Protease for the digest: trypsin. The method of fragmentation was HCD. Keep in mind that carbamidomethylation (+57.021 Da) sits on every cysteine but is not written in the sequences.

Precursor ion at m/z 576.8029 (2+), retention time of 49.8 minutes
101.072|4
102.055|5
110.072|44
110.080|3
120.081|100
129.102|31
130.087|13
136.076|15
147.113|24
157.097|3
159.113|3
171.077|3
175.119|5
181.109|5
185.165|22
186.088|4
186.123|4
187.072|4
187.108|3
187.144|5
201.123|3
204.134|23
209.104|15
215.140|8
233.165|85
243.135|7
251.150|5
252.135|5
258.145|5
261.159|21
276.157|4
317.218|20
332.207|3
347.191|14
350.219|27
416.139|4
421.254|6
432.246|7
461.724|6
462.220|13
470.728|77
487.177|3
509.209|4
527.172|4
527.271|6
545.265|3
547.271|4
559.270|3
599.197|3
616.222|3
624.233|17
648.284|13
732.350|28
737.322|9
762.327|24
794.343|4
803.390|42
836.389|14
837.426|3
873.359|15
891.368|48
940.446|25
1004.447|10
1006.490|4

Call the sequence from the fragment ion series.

At charge 2+, a precursor m/z of 576.8029 gives a neutral mass of 1151.591 Da.

The y-ion series, read from the C-terminus, with a start of 19.018 (water plus a proton):
y1 147.113: +128.095 = K
y2 204.134: +57.021 = G
y3 317.218: +113.084 = L/I
y4 432.246: +115.028 = D
y5 547.271: +115.025 = D
y7 732.350: +185.079 = a gap (could be A + N, or G + Q, in either order)
y8 803.390: +71.040 = A
y9 940.446: +137.056 = H
Delta (MH+ - last y): 212.15 = a gap (could be L/I + V, in either order)

Beginning at a proton (1.007), read the b ions from the N-terminus:
b 350.219: +349.212 = residues not identified by this step
b 421.254: +71.035 = A
b 836.389: +415.135 = residues not identified by this step
b 1006.490: +170.101 = a gap (could be A + V, or G + L/I, in either order)
Delta mass, final b ion to full peptide (MH+ minus water): 128.10 = K

The steps fix <212.15>HA<185.079>DDLGK, where a mass stands for residues that they leave open. Mass does not tell L from I, so L stands for either.

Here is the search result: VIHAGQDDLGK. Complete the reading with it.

VI weighs 212.152, for the gap of 212.15.
GQ weighs 185.080, for the gap of 185.079.
Peptide mass: 1151.593 Da (calculated).

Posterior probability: 99%
Interpreted peaks:
101.072 imm Q
110.072 imm H
129.102 y1-H2O
130.087 y1-NH3
147.113 y1
181.109 internal HA-CO
185.165 a2
186.088 internal GQ
186.123 y2-H2O
187.108 y2-NH3
204.134 y2
209.104 internal HA
251.150 internal IH
317.218 y3
332.207 b3-H2O
350.219 b3
416.139 internal GQDD
421.254 b4
432.246 y4
461.724 y9-H2O++
470.728 y9++
527.271 y10++
547.271 y5
732.350 y7
803.390 y8
836.389 b8
940.446 y9
1006.490 b10